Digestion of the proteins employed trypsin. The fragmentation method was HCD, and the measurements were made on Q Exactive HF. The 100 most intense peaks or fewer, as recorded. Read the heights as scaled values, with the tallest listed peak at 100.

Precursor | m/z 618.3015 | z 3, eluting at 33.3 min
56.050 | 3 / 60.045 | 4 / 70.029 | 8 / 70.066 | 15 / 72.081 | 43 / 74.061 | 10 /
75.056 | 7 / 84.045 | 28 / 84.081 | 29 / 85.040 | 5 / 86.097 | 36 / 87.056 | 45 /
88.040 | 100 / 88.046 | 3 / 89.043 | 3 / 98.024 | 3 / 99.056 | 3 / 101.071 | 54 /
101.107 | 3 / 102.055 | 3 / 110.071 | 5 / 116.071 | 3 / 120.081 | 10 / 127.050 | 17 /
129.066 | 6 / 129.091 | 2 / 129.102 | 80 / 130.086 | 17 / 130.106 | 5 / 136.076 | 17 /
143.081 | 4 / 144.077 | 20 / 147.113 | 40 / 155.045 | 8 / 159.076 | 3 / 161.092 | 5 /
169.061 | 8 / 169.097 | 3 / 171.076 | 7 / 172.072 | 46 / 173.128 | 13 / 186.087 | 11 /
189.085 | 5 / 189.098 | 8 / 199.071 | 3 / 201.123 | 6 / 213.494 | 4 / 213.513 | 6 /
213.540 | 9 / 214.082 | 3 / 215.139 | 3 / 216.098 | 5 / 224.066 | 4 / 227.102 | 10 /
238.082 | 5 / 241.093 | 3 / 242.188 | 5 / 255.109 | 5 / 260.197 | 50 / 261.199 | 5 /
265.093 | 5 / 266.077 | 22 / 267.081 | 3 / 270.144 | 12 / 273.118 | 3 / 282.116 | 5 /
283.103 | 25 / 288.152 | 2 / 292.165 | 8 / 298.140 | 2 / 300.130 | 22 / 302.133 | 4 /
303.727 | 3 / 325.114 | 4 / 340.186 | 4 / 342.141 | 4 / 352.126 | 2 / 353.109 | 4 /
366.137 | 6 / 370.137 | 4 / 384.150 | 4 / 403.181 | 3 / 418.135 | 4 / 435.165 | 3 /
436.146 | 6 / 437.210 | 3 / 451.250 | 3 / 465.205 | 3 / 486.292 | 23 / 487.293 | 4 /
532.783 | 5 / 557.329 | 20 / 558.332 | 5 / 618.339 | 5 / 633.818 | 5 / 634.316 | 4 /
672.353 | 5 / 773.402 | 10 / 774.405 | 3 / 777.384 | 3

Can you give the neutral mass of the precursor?
Evaluating 3 × (m/z − 1.00728) gives 1851.883 Da.

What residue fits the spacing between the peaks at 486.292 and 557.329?
Gap: 71.037 | Match: alanine (A) | Residue mass: 71.037

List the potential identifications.
NGQSTVSDYKTDAPELK (99%)

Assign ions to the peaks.
y1	147.11
y1^2	74.06
y2	260.20
y4	486.29
y5	557.33
y6	672.35
y7	773.40
y8^2	451.25
y9^2	532.78
y11^2	633.82
y14^2	777.38
b2	172.07
b3	300.13
y1-H2O	129.10
y1-NH3	130.09
y2-H2O	242.19
b2-NH3	155.05
b3-H2O	282.12
b3-NH3	283.10
b4-NH3	370.14
a1	87.06
a2	144.08
internal AP	169.10
internal TV-CO	173.13
internal GQ	186.09
internal TV	201.12
internal QS	216.10
internal PE	227.10
internal GQS-H2O	255.11
internal GQS	273.12
internal YK	292.17
internal APE	298.14
internal VSD	302.13
internal PEL	340.19
internal TVSD	403.18
immonium S	60.05
immonium P	70.07
immonium V	72.08
immonium E-H2O	84.05
immonium K-NH3	84.08
immonium L/I	86.10
immonium D	88.04
immonium Q	101.07
immonium K	101.11
immonium E	102.06
immonium Y	136.08
immonium D 13C	89.04
y1-H2O 13C	130.11
y2 13C	261.20
y4 13C	487.29
y5 13C	558.33
y11^2 13C	634.32
y7 13C	774.41

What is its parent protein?
AlkP superfamily (MdoB) (R53137_KAKDMLNK_01349, A0ABN9YX52), residues 688 to 704; it is shared, with other genes numbering 1.

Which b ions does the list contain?
b2 and b3.

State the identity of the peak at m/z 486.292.
m/z 486.292 is assigned as y4, that is, the last 4 residues (PELK), charge 1+.